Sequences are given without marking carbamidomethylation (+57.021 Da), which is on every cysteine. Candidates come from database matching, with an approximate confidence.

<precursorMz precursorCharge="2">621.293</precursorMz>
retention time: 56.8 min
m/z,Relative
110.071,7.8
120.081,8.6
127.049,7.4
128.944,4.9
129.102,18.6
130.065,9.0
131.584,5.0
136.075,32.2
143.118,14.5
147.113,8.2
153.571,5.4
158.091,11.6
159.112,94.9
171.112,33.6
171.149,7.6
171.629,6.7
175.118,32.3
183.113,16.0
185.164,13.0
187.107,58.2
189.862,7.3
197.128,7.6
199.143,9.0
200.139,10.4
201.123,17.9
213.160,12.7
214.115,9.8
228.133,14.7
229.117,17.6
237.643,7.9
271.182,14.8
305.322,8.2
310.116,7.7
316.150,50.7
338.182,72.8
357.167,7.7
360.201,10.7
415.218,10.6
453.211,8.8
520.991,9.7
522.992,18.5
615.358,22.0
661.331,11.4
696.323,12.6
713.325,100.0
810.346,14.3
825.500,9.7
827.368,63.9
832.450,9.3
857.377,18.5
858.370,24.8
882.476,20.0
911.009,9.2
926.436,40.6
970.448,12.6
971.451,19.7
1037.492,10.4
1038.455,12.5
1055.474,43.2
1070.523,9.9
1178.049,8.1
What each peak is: 136.075 -> Imm-Y, 158.091 -> y1-NH3, 159.112 -> a2, 175.118 -> y1, 187.107 -> b2, 201.123 -> internal VE-CO, 229.117 -> internal VE, 316.150 -> b3, 338.182 -> y2, 357.167 -> y5 2+, 415.218 -> b4, 453.211 -> y3, 713.325 -> y5, 810.346 -> y6-NH3, 827.368 -> y6, 926.436 -> y7, 1038.455 -> y8-NH3, 1055.474 -> y8
Shortlist:
- SVEVNPYDYR 99%
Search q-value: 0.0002
Observed mass: 1240.571 Da
Residues the ladder does not order: S1-V2, P6-Y7

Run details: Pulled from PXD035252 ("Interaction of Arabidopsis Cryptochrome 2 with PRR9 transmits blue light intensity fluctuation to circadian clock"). Species sampled: Arabidopsis thaliana. Recorded for this sample: genotype: PRR9:PRR9-GFP transgenic; material: seedlings; treatment: blue light 40 µmol m-2 s-1; time: 5 h blue light from ZT0 (ZT5); medium: MS medium with 3% sucrose; extract: GFP-Trap immunoprecipitation of PRR9-GFP, on-bead trypsin digest. Proteins were proteolysed with trypsin. Instrument used: Orbitrap Fusion Lumos. Fragmentation used: HCD.